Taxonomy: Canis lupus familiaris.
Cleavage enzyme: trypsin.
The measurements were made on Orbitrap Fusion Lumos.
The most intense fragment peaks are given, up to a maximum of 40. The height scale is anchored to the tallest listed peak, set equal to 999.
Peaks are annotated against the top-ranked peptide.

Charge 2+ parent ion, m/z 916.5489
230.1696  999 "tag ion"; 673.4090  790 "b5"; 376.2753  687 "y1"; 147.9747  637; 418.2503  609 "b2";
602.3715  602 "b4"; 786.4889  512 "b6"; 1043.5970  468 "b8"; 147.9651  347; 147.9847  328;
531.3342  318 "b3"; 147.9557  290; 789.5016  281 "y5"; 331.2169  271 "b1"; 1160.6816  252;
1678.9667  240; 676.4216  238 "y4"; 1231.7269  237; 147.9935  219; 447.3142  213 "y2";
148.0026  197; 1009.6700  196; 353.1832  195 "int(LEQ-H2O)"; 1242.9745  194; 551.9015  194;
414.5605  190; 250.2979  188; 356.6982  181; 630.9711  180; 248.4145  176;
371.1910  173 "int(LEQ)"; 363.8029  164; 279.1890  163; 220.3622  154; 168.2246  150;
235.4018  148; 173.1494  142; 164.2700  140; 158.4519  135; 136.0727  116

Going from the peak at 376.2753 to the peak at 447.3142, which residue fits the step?
Gap 71.0389: alanine (A), residue mass 71.0371.

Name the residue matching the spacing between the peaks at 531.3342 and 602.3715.
Spacing 71.0373 -> alanine (A), residue mass 71.0371.

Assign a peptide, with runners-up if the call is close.
#1 [TMT6plex]-TSLAALEQIQTAK[TMT6plex] (prob. 99%)